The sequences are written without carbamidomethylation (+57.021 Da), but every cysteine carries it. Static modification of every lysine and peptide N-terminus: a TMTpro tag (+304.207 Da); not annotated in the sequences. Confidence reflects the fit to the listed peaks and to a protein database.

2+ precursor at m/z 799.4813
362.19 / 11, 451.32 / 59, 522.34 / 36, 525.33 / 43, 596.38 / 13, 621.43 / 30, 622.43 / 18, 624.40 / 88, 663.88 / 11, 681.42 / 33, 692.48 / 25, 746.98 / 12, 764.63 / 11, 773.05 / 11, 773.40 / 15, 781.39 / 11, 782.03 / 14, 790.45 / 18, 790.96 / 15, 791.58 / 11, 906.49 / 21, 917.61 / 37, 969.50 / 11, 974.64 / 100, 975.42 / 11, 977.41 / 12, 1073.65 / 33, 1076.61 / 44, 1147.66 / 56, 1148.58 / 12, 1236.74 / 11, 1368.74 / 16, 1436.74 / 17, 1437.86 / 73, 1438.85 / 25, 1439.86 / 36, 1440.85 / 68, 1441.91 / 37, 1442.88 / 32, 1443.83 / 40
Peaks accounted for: 362.19 -> b1, 451.32 -> y1, 522.34 -> y2, 525.33 -> b2, 596.38 -> a3, 624.40 -> b3, 681.42 -> b4, 692.48 -> y4, 790.45 -> prec-H2O++, 906.49 -> b6, 917.61 -> y6, 974.64 -> y7, 1073.65 -> y8, 1076.61 -> b8, 1147.66 -> b9, 1148.58 -> b9 isotope, 1236.74 -> y9
Rank 1: GYVGPQGLAK
Assignment confidence: confident
Modifications: only the fixed ones; Theoretical neutral mass: 1596.9485 Da; Matched intensity: 55%; Bond coverage: 7 of 9; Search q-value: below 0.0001; Precursor neutral mass: 1596.948 Da; Residues the ladder does not order: P5-Q6, G7-L8

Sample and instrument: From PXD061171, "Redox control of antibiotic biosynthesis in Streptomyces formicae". Biological source: Streptomyces formicae. Conditions of this sample: material: whole-cell biomass; medium: SFM agar; time: 5 days growth. The proteins were cleaved with trypsin. Acquired on Orbitrap Eclipse with CID. MS2 resolution: low (0.5 m/z tolerance).